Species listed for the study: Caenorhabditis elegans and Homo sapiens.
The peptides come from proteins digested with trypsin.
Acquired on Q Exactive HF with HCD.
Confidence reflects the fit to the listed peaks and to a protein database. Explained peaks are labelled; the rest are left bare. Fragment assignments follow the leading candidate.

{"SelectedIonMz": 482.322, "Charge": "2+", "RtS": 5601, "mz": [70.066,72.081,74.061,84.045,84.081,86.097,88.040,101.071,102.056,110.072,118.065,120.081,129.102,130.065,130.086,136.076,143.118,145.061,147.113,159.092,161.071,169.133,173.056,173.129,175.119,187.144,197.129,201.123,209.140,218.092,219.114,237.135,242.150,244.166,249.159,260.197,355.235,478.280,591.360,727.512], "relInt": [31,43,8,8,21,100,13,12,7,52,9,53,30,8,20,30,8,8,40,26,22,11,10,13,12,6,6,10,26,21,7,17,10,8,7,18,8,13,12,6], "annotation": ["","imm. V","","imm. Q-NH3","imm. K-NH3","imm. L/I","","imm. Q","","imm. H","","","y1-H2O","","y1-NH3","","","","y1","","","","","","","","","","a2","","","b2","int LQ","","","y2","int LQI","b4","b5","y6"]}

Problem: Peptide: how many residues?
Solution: 8 residues long.

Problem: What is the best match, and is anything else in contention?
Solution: HVLQILLK (prob. 99%)

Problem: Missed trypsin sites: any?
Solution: No.

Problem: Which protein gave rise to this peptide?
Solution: Protein containing ALS2cr12 (ALS2CR12) signature (pals-33, O01622, Caenorhabditis elegans), residues 344 to 351.